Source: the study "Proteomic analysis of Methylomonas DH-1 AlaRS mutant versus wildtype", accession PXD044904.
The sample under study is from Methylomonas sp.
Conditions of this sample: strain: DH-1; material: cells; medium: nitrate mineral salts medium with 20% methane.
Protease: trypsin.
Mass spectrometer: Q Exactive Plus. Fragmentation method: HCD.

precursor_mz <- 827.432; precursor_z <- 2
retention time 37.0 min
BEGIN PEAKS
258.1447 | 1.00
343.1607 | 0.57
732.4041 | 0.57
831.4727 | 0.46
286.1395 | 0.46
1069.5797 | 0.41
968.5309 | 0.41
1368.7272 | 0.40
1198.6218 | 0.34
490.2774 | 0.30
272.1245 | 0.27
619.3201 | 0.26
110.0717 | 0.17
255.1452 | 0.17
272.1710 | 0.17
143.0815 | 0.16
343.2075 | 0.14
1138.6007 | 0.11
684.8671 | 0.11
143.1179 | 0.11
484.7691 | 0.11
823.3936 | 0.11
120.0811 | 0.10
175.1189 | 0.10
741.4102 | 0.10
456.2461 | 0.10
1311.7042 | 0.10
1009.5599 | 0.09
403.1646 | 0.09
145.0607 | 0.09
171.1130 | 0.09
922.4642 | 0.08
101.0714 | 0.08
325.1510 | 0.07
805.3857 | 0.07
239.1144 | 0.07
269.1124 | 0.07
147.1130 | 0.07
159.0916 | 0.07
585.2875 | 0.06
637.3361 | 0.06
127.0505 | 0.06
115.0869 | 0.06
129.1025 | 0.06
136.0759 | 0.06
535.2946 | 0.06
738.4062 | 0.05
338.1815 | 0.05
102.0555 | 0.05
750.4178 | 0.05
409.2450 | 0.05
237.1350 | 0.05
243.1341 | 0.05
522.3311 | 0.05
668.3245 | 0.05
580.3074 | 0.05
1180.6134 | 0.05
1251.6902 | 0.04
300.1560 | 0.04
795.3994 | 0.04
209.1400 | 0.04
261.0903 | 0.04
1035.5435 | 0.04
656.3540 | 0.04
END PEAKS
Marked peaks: 102.0555 -> immonium E, 110.0717 -> immonium H, 120.0811 -> immonium F, 143.1179 -> int LG-CO, 145.0607 -> a1+, 171.1130 -> int LG, 175.1189 -> y1+, 209.1400 -> int HV-CO, 237.1350 -> int HV, 239.1144 -> int TH, 243.1341 -> int LE, 255.1452 -> y2-NH3+, 258.1447 -> a2+, 272.1710 -> y2+, 286.1395 -> b2+, 300.1560 -> int GLE, 325.1510 -> b3-H2O+, 338.1815 -> int THV, 343.1607 -> b3+, 343.2075 -> y3+, 456.2461 -> b4+, 484.7691 -> y8++, 490.2774 -> y4+, 535.2946 -> y9++, 585.2875 -> b5+, 619.3201 -> y5+, 656.3540 -> y11++, 668.3245 -> b6-H2O+, 684.8671 -> y12++, 732.4041 -> y6+, 741.4102 -> y13++, 795.3994 -> a7+, 805.3857 -> b7-H2O+, 823.3936 -> b7+, 831.4727 -> y7+, 922.4642 -> b8+, 968.5309 -> y8+, 1035.5435 -> b9+, 1069.5797 -> y9+, 1180.6134 -> y10-H2O+, 1198.6218 -> y10+, 1311.7042 -> y11+, 1368.7272 -> y12+
Ranking:
  [Carbamidomethyl]-DLGLETHVIEFAPR: fair, 70%
  D[Carbamidomethyl]LGLETHVIEFAPR: speculative, 20%
Observed mass: 1652.849 Da